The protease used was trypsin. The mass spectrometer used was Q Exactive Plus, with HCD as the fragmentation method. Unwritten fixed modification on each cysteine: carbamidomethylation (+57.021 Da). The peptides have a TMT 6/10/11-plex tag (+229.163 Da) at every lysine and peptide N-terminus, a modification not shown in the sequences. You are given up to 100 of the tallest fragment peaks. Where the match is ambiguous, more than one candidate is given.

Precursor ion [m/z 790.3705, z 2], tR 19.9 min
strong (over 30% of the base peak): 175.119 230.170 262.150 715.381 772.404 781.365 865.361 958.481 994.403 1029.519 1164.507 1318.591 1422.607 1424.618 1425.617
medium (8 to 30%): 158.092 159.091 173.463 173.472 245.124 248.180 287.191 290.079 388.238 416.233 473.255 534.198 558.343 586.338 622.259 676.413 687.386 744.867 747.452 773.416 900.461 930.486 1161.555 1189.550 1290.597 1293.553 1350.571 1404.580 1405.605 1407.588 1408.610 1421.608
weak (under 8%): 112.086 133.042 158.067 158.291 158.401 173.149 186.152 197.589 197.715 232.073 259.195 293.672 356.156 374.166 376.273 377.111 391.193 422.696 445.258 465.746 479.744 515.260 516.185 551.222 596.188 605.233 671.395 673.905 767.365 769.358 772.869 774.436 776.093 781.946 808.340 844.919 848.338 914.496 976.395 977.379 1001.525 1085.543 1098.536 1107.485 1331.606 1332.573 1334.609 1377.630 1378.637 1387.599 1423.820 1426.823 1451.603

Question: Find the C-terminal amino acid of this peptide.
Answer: That is arginine (R).

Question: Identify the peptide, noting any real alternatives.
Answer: GEGIEGWACESR [very strong]

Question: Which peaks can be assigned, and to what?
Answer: y7 (865.361), y2 (262.150), b5 (715.381), b6 (772.404), b8 (1029.519), y10 (1164.507), tag ion (230.170), b10 (1318.591), b7 (958.481), p-H2O(2+) (781.365), y8 (994.403), y1 (175.119), a7 (930.486), b2 (416.233), b4 (586.338), a4 (558.343), b3 (473.255), b9 (1189.550), imm W (159.091), y2-NH3 (245.124), a2 (388.238), b1 (287.191), y4-NH3 (534.198), y11 (1293.553), y1-NH3 (158.092), y5 (622.259), int(CE) (290.079), a10 (1290.597), a9 (1161.555), a5 (687.386), y6 (808.340), y9 (1107.485), y5-NH3 (605.233), imm C(cam) (133.042), y4 (551.222), y3 (391.193), y3-NH3 (374.166), int(AC) (232.073), y8-H2O (976.395), y8-NH3 (977.379), a8 (1001.525), int(CES) (377.111), imm R-NH3 (112.086), a1 (259.195), y7-NH3 (848.338), a3 (445.258)

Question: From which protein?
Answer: non-specific serine/threonine protein kinase (CTHT_0004130, G0RZT6, Chaetomium thermophilum), residues 550 to 561.

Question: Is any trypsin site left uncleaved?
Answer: Missed cleavages: none.

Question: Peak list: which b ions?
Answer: b1, b2, b3, b4, b5, b6, b7, b8, b9 and b10.